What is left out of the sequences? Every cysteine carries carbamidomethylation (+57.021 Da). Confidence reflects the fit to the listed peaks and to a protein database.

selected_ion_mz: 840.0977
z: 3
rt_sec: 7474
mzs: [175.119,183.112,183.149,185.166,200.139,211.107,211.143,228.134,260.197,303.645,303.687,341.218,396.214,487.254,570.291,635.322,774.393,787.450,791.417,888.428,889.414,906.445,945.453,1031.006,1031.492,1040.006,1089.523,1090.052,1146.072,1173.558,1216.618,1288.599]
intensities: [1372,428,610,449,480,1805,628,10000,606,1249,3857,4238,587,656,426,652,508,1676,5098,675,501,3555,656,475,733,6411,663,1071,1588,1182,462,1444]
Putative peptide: VQIVPLFETIEDLDN[+0.9840]SREIMR, probability 0.90
Formula: C110H180N28O37S
Monoisotopic mass: 2517.2785 Da
Mass error: -2.9 ppm
Explained intensity: 73%
Bond coverage: 6 of 20
Species: Streptococcus mutans
Order not fixed by the main ion series: V1-Q2, P5-D14, S16-M20
Labelled peaks: 175.119 [y1] | 183.149 [int. PL-CO] | 200.139 [a2] | 211.107 [b2-NH3] | 211.143 [int. PL] | 228.134 [b2] | 341.218 [b3] | 396.214 [y6++] | 487.254 [int. PLFE] | 774.393 [y6-NH3] | 791.417 [y6] | 888.428 [y7-H2O] | 889.414 [y7-NH3] | 906.445 [y7] | 1031.006 [y17-H2O++] | 1031.492 [y17-NH3++] | 1040.006 [y17++] | 1146.072 [y19++]

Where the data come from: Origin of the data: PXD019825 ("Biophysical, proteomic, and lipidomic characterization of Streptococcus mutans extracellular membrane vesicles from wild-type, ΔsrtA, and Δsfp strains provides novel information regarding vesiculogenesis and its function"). The specimen is from Streptococcus mutans serotype C. The sample: material: cytoplasmic membrane; medium: Terleckyj defined medium; genotype: wild type. Proteolysis was carried out with trypsin. Spectrometer: Q Exactive HF.